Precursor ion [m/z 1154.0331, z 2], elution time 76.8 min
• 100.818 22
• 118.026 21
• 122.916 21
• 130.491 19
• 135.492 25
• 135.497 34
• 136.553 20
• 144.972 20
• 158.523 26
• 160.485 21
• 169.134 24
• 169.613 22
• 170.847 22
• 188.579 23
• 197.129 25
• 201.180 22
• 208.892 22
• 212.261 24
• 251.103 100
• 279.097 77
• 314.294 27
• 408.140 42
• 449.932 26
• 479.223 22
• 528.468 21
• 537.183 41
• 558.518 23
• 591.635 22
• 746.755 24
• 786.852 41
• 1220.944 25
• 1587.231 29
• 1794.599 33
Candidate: DYEEIGPSIC(+57.02)RHNPVFGVMS
P(correct): 60%
Next best: n/a
Labelled peaks:
251.103,a(2)
279.097,b(2)
408.140,b(3)
537.183,b(4)

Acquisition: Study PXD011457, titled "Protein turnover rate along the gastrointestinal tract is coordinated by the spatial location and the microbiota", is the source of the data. In terms of species, the sample is from Mus musculus. Sample conditions: fraction: SAX fraction pH 3. Peptides were generated by digestion with trypsin. Peptides were fragmented with HCD.